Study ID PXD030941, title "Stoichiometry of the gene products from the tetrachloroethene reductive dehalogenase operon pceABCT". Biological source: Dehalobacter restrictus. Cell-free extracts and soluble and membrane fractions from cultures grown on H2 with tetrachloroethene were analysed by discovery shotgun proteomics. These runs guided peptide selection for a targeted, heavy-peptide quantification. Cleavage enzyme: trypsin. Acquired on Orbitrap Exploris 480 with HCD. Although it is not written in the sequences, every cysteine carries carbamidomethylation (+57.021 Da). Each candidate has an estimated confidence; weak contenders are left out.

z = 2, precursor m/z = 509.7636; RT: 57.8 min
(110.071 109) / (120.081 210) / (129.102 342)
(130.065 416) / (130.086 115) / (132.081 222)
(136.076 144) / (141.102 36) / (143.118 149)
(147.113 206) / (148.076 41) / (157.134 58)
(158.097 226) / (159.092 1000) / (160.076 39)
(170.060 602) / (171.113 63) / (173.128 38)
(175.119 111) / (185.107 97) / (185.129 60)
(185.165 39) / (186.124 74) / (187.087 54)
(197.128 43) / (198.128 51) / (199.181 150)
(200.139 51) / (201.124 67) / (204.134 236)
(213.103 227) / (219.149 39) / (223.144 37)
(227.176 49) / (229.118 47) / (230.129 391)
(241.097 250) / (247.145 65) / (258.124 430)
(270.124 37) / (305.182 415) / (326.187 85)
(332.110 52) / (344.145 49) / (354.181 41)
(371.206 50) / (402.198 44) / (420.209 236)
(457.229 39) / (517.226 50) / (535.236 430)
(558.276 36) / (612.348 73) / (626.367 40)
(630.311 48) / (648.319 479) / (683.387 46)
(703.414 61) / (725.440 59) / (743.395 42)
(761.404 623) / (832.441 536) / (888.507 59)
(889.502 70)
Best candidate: WALIDDTGK [99%]
Formula: C46H71N11O15; Calculated monoisotopic mass: 1017.5131 Da; Explained intensity: 61%; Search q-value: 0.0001; Observed mass: 1017.513 Da; Stretches of unproven order: none
Explained peaks: 129.102 (y1-H2O); 130.086 (y1-NH3); 147.113 (y1); 157.134 (int. AL-CO); 159.092 (Imm-W); 185.129 (int. AL); 186.124 (y2-H2O); 199.181 (int. LI-CO); 201.124 (int. ID-CO); 204.134 (y2); 227.176 (int. LI); 229.118 (int. ID); 230.129 (a2); 258.124 (b2); 305.182 (y3); 332.110 (int. DDT); 344.145 (int. IDD); 371.206 (b3); 402.198 (y4-H2O); 420.209 (y4); 457.229 (int. LIDD); 517.226 (y5-H2O); 535.236 (y5); 630.311 (y6-H2O); 648.319 (y6); 743.395 (y7-H2O); 761.404 (y7); 832.441 (y8)